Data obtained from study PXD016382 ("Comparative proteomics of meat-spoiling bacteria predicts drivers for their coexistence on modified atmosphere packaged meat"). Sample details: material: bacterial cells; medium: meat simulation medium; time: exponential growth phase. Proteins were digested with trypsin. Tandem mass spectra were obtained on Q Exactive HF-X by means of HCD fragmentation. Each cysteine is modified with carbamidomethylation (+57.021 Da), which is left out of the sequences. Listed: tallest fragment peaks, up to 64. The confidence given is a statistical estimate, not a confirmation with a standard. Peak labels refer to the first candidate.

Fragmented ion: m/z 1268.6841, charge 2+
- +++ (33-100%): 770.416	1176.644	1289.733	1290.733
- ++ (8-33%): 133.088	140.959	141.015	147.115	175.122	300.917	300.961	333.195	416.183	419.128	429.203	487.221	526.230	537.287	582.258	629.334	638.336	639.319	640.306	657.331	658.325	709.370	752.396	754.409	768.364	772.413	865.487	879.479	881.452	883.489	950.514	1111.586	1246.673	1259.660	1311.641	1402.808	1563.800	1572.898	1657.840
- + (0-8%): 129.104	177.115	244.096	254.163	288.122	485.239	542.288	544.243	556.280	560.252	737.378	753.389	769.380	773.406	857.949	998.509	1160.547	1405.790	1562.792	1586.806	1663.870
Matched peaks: 147.115 (y1 +K) | 333.195 (y2 +W) | 537.287 (y4 +GF) | 638.336 (y5 +T) | 709.370 (y6 +A) | 879.479 (y8 +GL) | 950.514 (y9 +A) | 254.163 (b2 +RP) | 998.509 (b9) | 1111.586 (b10 +L) | 737.378 (b14^2+) | 857.949 (b17^2+ +LAG) | 129.104 (y1-H2O) | 1259.660 (precursor-H2O^2+)
Best hit: RPEVNETTALGAAYLAGLATGFWK, almost certain
Elemental formula: C116H178N30O34
Calculated mass: 2535.3122 Da
Precursor mass error: +16.3 ppm
Intensity explained: 17%
Backbone bonds with an ion: 12 of 23
Protein: Glycerol kinase (glpK, A0AAW8RBP6)
Location: 432-455